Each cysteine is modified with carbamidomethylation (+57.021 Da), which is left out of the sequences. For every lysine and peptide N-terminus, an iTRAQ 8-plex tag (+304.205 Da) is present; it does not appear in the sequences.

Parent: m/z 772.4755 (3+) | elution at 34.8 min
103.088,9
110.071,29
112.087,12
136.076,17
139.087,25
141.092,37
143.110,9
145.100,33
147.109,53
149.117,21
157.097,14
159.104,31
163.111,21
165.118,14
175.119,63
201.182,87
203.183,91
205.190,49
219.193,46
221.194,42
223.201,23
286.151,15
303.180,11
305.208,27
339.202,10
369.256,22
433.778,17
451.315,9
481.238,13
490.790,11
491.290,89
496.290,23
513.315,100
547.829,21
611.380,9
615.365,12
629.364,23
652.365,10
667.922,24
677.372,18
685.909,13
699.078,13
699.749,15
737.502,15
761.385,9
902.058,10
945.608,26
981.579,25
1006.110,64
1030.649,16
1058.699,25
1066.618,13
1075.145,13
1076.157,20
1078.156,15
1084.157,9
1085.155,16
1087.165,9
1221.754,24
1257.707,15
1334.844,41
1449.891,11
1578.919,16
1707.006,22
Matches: {"KEDLYLKPIQR": "confident, 99%"}
Modifications: only the fixed ones | Formula: C85[13C]21H179N26[15N]3O27 | Precursor error: -4.1 ppm | Matched intensity: 43% | Backbone bonds with an ion: 9 of 10 | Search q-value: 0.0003 | Residues the ladder does not order: P8-I9
Ion assignments:
112.087	Imm-R-NH3
136.076	Imm-Y
175.119	y1
286.151	y2-NH3
303.180	y2
305.208	intact tag
339.202	int(PIQ)
369.256	b1++
433.778	b2++
491.290	b3++
496.290	y4-NH3
513.315	y4
547.829	b4++
611.380	y7++
629.364	b5++
667.922	y8++
685.909	b6++
737.502	b1
902.058	b7++
945.608	y5
981.579	b3
1058.699	y6
1221.754	y7
1257.707	b5
1334.844	y8
1449.891	y9
1578.919	y10

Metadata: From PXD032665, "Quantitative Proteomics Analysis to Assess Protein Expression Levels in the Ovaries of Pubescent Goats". The specimen is from Capra hircus. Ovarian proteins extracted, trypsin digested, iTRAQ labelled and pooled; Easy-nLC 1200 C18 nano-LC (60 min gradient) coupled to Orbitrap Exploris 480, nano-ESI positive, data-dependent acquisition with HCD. The sample: strain: Anhui white goat; material: ovary; itraq mix: prepubertal and pubertal ovaries. Digestion: trypsin.